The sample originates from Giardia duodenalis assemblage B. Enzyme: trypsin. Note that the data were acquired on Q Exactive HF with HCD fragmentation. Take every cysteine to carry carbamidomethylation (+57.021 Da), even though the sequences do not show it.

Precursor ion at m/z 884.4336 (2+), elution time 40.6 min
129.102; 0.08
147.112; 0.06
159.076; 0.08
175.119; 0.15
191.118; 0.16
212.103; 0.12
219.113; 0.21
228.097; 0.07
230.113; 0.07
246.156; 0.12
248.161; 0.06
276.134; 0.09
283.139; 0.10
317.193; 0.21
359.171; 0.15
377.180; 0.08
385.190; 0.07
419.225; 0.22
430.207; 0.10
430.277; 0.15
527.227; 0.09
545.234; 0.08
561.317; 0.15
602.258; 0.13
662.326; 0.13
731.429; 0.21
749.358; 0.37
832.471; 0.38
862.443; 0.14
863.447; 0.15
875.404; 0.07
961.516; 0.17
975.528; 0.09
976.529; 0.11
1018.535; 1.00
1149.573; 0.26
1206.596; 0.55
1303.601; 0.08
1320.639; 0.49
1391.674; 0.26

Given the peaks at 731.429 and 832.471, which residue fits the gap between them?
The separation is 101.042, consistent with threonine (T) at residue mass 101.048.

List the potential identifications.
FAGTANGMGETGLMLAAR
Match probability: 0.99

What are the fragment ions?
1018.535 [y10+]; 1206.596 [y12+]; 1320.639 [y13+]; 832.471 [y8+]; 1149.573 [y11+]; 1391.674 [y14+]; 317.193 [y3+]; 219.113 [b2+]; 731.429 [y7+]; 961.516 [y9+]; 191.118 [a2+]; 175.119 [y1+]; 430.277 [y4+]; 561.317 [y5+]; 359.171 [b4-H2O+]; 602.258 [b7-NH3+]; 212.103 [internal AGT-H2O]; 246.156 [y2+]; 430.207 [b5-H2O+]; 276.134 [b3+]; 377.180 [b4+]; 1303.601 [y13-NH3+]; 159.076 [internal GT]; 545.234 [b6-NH3+]; 230.113 [internal AGT]

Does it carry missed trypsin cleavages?
No, none.

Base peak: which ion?
The ion y10+ accounts for m/z 1018.535: the last 10 residues (GETGLMLAAR), charge 1+.